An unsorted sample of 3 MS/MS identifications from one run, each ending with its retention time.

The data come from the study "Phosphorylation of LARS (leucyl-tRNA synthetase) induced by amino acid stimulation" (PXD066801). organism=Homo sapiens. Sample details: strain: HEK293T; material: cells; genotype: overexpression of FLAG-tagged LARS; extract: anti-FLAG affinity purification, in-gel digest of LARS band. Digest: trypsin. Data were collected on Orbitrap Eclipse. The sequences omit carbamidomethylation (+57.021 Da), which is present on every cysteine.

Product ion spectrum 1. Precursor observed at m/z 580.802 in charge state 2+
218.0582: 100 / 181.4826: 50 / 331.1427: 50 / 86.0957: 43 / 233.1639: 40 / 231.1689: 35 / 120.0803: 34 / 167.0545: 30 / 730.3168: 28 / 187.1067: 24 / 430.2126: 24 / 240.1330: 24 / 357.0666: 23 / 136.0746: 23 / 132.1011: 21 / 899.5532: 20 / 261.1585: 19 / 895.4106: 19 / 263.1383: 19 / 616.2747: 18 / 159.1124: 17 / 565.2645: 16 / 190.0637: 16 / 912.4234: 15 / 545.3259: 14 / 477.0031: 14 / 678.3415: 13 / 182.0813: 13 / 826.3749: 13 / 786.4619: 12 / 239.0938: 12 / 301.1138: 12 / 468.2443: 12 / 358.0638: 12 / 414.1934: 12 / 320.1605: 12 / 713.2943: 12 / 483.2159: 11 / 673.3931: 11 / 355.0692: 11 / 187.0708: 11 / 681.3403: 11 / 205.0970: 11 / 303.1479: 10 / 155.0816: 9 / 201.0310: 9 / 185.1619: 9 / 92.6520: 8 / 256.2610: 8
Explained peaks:
y1+ +L 132.1011
y2+ +V 231.1689
y5+ +NLS 545.3259
b2+ +GC 218.0582
b3+ +I 331.1427
b4+ +V 430.2126
b6+ +DA 616.2747
b7+ +N 730.3168
b7-NH3+ 713.2943
b8-NH3+ 826.3749
b9-H2O+ 912.4234
a2+ 190.0637
a3+ 303.1479
int. SV-CO 159.1124
int. DA 187.0708
int. SV 187.1067
int. DAN 301.1138
int. DANL 414.1934
imm(L/I) 86.0957
Best hit: GCIVDANLSVL, secure, 99%
Eluted at 111.8 min

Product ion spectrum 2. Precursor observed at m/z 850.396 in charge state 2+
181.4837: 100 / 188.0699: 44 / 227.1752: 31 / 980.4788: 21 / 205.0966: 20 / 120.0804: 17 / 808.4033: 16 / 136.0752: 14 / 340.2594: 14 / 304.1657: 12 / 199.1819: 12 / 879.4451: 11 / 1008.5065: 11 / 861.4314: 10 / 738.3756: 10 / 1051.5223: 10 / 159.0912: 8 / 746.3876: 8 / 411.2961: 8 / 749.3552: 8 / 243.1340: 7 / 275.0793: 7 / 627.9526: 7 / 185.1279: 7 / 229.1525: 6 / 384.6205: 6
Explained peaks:
y1+ +W 205.0966
y2+ +V 304.1657
b2+ +LL 227.1752
b3+ +L 340.2594
b4+ +A 411.2961
b8+ 861.4314
b9+ +F 1008.5065
a2+ 199.1819
imm(F) 120.0804
imm(Y) 136.0752
imm(W) 159.0912
Best hit: LLLAGYDDFNCNVW, secure, 99%
Eluted at 131.9 min

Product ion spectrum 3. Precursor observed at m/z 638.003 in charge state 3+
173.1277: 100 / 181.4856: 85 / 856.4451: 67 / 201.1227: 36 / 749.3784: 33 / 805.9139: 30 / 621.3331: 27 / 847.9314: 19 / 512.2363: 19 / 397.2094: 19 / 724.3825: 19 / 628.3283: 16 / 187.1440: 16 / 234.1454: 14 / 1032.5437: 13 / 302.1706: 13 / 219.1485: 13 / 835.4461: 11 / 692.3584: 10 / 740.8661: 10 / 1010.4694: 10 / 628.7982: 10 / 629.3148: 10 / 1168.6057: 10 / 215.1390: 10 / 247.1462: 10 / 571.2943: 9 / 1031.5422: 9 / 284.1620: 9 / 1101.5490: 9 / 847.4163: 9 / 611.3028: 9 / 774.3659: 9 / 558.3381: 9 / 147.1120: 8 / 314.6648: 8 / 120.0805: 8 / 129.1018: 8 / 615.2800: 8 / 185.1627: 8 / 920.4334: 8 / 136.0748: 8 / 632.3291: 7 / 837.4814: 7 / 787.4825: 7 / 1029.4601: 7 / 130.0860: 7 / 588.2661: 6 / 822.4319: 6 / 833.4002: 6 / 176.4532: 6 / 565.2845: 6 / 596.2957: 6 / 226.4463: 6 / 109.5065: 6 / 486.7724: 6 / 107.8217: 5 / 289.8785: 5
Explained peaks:
y1+ +K 147.1120
y2+ +S 234.1454
y3+ +Y 397.2094
y4+ +D 512.2363
y5+ +V 611.3028
y6+ +L 724.3825
y7+ +I 837.4814
y9+ +GH 1031.5422
y10+ +H 1168.6057
y12++ +TN 692.3584
y13++ +N 749.3784
y14++ +L 805.9139
y15++ +T 856.4451
y15+++ 571.2943
b2+ +SL 201.1227
b3+ +T 302.1706
y1-H2O+ 129.1018
y1-NH3+ 130.0860
y13-NH3++ 740.8661
y15-NH3++ 847.9314
b3-H2O+ 284.1620
a2+ 173.1277
precursor-NH3+++ 632.3291
int. LT-CO 187.1440
int. LT 215.1390
imm(Y) 136.0748
Best hit: SLTLNTNHGHILVDYSK, secure, 99%
Eluted at 61.3 min